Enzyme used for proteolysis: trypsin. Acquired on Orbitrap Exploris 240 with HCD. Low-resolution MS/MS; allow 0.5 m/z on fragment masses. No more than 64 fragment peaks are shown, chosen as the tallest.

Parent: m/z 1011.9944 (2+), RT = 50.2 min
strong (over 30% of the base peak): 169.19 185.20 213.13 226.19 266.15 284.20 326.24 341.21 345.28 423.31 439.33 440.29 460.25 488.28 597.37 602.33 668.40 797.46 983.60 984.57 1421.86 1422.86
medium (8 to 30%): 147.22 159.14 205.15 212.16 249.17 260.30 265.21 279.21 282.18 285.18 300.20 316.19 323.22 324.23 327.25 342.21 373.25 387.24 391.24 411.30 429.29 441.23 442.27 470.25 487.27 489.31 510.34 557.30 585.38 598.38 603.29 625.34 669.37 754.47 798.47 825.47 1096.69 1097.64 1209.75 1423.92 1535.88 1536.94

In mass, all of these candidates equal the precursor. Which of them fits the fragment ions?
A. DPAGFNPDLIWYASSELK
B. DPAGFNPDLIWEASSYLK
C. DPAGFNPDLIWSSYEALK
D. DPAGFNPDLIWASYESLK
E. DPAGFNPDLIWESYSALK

B

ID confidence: 0.99
Interpreted peaks:
m/z 147.22: y1
m/z 159.14: imm W
m/z 185.20: a2
m/z 213.13: b2
m/z 260.30: y2
m/z 266.15: b3-H2O
m/z 284.20: b3
m/z 323.22: b4-H2O
m/z 341.21: b4
m/z 423.31: y3
m/z 460.25: a5
m/z 470.25: b5-H2O
m/z 488.28: b5
m/z 489.31: b5 isotope
m/z 510.34: y4
m/z 585.38: b6-NH3
m/z 597.37: y5
m/z 598.38: y5 isotope
m/z 602.33: b6
m/z 603.29: b6 isotope
m/z 668.40: y6
m/z 669.37: y6 isotope
m/z 797.46: y7
m/z 798.47: y7 isotope
m/z 983.60: y8
m/z 984.57: y8 isotope
m/z 1096.69: y9
m/z 1097.64: y9 isotope
m/z 1209.75: y10
m/z 1421.86: y12
m/z 1422.86: y12 isotope
m/z 1535.88: y13
m/z 1536.94: y13 isotope